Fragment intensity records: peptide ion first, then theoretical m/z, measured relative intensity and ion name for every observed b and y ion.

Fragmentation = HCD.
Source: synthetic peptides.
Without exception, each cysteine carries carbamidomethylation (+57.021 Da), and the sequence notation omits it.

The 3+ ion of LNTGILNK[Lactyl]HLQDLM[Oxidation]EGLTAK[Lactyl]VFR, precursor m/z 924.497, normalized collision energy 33
175.119	45	y1
228.134	82	b2
322.187	22	y2
329.182	16	b3
386.203	42	b4
421.256	20	y3
499.287	11	b5
621.372	27	y4
692.409	48	y5
710.383	8	b12^2
793.457	96	y6
906.541	35	y7
923.480	17	y15^2
963.562	100	y8
1023.538	14	y16^2
1040.541	6	b18^2
1080.560	20	y17^2
1092.605	99	y9
1137.102	29	y18^2
1193.644	13	y19^2
1222.154	16	y20^2
1239.640	25	y10
1272.678	22	y21^2
1352.724	18	y11
1419.759	9	b12
1467.751	22	y12
1595.810	17	y13
1708.894	12	y14
1845.953	9	y15

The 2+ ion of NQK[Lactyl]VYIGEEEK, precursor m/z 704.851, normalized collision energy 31
147.113	4	y1
243.109	7	b2
276.155	3	y2
405.198	2	y3
438.235	1	b7^2
443.225	10	b3
534.241	1	y4
542.293	2	b4
583.801	1	y9^2
591.262	8	y5
647.830	1	y10^2
704.346	7	y6
705.357	100	b5
867.409	10	y7
966.478	9	y8
1166.594	5	y9

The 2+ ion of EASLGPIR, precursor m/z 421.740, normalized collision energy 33
175.119	38	y1
201.087	5	b2
288.119	1	b3
288.203	3	y2
357.219	2	y7^2
385.256	22	y3
442.277	100	y4
555.361	18	y5
642.393	36	y6
713.430	5	y7

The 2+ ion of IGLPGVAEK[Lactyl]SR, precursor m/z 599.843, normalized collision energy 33
171.113	11	b2
175.119	5	y1
262.151	3	y2
284.197	4	b3
381.211	1	y6^2
381.250	1	b4
438.271	1	b5
458.248	100	y8^2
462.267	8	y3
514.790	4	y9^2
537.340	1	b6
591.310	17	y4
608.377	1	b7
662.347	45	y5
761.415	16	y6
818.437	46	y7
915.489	86	y8
1028.573	1	y9
1085.595	10	y10

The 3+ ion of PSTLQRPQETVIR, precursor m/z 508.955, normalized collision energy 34
175.119	17	y1
185.092	11	b2
286.140	2	b3
288.203	2	y2
342.195	2	b6^2
387.271	1	y3
421.740	2	y7^2
454.751	2	b8^2
488.319	5	y4
499.791	3	y8^2
563.820	14	y9^2
617.362	2	y5
619.330	6	b11^2
620.362	16	y10^2
670.886	49	y11^2
675.872	1	b12^2
714.402	100	y12^2
745.420	1	y6
842.473	15	y7